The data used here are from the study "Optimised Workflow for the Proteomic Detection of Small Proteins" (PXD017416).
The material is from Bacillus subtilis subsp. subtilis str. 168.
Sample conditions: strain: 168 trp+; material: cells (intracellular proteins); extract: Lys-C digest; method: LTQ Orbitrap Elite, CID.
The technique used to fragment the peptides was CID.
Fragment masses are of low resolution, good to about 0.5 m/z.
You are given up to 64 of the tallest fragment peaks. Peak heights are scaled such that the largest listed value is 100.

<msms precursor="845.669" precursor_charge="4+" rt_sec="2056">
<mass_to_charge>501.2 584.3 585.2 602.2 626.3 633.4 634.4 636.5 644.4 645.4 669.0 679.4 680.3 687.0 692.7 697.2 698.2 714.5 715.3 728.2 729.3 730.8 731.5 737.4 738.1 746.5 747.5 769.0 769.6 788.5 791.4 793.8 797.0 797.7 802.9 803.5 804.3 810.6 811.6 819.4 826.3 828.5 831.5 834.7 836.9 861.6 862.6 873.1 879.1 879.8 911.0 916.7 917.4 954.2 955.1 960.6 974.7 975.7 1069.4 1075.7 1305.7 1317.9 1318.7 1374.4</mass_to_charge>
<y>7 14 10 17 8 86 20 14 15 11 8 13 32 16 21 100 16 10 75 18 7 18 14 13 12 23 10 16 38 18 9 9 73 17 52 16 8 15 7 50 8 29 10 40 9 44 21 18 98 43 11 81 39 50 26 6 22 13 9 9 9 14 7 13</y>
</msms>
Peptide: REEPQQQNTVSRHTSQPADDTLDIPTFLR
Estimated probability: 90%
Mods: none
Theoretical neutral mass: 3378.6553 Da
Intensity explained: 39%
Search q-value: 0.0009
From protein: Cell division protein FtsZ (ftsZ, P17865)
Location: 348-376
Organism: Bacillus subtilis
Stretches of unproven order: R1-Q16, P25-R29
Ion assignments: 879.1 [b23(3+)], 633.4 [y5], 916.7 [b24(3+)], 802.9 [b21(3+)], 954.2 [b16(2+)], 861.6 [y7], 746.5 [y6], 974.7 [y8], 862.6 [y7 13C], 692.7 [b18(3+)], 634.4 [y5 13C], 1317.9 [b23(2+)], 636.5 [b16(3+)], 1374.4 [b24(2+)], 975.7 [y8 13C], 747.5 [y6 13C], 1075.7 [y9], 1305.7 [y11], 1069.4 [b28(3+) or y28-18(3+)], 669.0 [b17(3+)]